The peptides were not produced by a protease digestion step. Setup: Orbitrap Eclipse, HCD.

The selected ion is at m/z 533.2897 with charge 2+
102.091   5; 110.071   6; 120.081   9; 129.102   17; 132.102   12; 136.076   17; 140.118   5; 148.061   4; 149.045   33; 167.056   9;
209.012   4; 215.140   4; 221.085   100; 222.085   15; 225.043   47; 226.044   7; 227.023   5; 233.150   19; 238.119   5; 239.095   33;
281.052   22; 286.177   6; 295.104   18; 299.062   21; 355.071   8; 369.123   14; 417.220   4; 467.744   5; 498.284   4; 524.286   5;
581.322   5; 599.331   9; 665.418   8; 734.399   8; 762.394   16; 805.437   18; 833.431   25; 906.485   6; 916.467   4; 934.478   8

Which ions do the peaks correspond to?
132.102,y_1
233.150,y_2
498.284,b_4
599.331,b_5
762.394,b_6
833.431,b_7
417.220,b_7++
934.478,b_8
467.744,b_8++
215.140,y_2-H2O
286.177,y_3-H2O
581.322,b_5-H2O
916.467,b_8-H2O
734.399,a_6
805.437,a_7
906.485,a_8
524.286,p-H2O++
120.081,imm(F)
136.076,imm(Y)

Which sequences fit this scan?
RPPFTYATL (confidence 99%)